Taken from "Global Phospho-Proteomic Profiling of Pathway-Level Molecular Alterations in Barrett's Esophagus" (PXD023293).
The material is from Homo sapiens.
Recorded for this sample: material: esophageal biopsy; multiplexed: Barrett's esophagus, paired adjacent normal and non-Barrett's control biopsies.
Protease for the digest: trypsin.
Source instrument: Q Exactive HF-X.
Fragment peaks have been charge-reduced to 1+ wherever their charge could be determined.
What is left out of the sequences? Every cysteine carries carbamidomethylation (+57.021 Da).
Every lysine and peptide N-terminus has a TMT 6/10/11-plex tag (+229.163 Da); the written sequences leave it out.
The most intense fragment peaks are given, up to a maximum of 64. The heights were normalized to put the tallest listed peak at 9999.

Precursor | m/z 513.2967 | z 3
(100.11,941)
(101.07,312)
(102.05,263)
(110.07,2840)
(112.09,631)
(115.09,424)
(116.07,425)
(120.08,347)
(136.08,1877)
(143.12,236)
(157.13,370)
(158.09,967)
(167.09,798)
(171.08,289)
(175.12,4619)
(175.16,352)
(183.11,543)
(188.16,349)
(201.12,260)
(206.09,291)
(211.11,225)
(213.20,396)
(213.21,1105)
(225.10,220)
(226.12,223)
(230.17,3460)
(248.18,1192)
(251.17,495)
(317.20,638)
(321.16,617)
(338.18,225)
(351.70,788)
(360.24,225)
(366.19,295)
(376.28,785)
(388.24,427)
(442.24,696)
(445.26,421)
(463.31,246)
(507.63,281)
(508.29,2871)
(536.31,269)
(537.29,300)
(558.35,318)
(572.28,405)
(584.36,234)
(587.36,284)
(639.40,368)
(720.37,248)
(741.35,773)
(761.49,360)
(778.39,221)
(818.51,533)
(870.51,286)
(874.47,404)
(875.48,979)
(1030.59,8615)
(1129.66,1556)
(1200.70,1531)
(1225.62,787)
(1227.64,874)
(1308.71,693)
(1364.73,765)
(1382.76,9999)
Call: SSKGPDVAYR 0.99
PTMs: only the fixed ones
Calculated mass: 1536.8666 Da
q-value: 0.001
Protein's organism: Homo sapiens
Measured neutral mass: 1536.868 Da
Order not fixed by the main ion series: S2-K3, P5-D6
Peak labels:
ion	m/z
immonium R-NH3	112.09
immonium Y	136.08
y1-NH3	158.09
y1	175.12
tag ion	230.17
b1	317.20
y2-NH3	321.16
y2	338.18
y4	508.29
y6	720.37
b3	761.49
b4	818.51
b6	1030.59
b7	1129.66
b8	1200.70